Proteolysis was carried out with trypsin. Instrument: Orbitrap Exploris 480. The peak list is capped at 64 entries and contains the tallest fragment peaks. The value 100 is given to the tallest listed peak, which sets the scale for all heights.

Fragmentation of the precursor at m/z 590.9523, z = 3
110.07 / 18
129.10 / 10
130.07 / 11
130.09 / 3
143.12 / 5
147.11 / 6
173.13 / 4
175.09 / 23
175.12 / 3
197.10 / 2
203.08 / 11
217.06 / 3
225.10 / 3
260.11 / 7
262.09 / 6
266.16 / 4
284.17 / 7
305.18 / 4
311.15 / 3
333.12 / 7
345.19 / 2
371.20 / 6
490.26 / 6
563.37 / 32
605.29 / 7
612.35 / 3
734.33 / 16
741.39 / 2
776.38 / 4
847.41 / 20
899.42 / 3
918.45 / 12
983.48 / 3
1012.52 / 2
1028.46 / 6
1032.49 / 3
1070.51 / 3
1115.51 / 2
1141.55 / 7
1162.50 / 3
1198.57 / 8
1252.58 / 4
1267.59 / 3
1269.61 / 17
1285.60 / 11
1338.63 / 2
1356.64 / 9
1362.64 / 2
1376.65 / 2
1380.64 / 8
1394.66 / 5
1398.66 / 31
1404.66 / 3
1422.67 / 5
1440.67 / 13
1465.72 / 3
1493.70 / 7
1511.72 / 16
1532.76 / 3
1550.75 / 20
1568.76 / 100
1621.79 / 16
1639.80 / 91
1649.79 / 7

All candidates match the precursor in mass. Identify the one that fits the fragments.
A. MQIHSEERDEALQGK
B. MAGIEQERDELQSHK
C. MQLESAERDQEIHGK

B
Count of matched b and y ions: 5 for A, 13 for B and 6 for C.

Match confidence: confident
Peak assignments:
y1	147.11
y2	284.17
y3	371.20
y5	612.35
y6	741.39
y8	1012.52
y9	1141.55
y10	1269.61
y11	1398.66
y13	1568.76
y14	1639.80
b2	203.08
b3	260.11
y1-H2O	129.10
y1-NH3	130.09
y2-H2O	266.16
y10-NH3	1252.58
y11-H2O	1380.64
y13-H2O	1550.75
y13-NH3++	776.38
y14-H2O	1621.79
a2	175.09
internal SH-CO	197.10
internal SH	225.10
imm. H	110.07
Probably mixed in: M(ox)NALEDSVER, 2+, precursor 590.27. Ions: y1 175.12, b2 262.09, b3 333.12, y4 490.26, y5 605.29, y6 734.33, y7 847.41, y8 918.45, y9 1032.49